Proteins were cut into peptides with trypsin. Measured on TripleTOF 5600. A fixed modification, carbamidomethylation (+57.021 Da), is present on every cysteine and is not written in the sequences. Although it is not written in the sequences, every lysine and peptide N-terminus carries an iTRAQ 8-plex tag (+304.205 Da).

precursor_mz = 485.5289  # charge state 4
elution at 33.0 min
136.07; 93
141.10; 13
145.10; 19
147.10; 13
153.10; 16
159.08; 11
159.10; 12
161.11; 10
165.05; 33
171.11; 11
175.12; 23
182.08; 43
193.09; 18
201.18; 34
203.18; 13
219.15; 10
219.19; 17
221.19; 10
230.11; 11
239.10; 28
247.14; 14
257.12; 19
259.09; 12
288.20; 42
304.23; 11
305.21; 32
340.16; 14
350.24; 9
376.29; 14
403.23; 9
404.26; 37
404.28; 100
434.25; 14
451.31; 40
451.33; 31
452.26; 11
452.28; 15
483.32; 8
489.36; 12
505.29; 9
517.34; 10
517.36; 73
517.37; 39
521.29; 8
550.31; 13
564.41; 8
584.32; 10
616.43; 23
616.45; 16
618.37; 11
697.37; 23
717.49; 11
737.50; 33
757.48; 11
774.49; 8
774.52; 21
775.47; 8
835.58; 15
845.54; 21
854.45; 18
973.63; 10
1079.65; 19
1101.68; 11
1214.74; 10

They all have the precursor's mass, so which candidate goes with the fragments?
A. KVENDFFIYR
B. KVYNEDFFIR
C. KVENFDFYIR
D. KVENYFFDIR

KVENYFFDIR, choice D.

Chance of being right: 99%
Annotation: y1 (175.12) | y2 (288.20) | y3 (403.23) | y4 (550.31) | y5 (697.37) | b1 (737.50) | b3++ (483.32) | b4 (1079.65) | Imm-Y (136.07)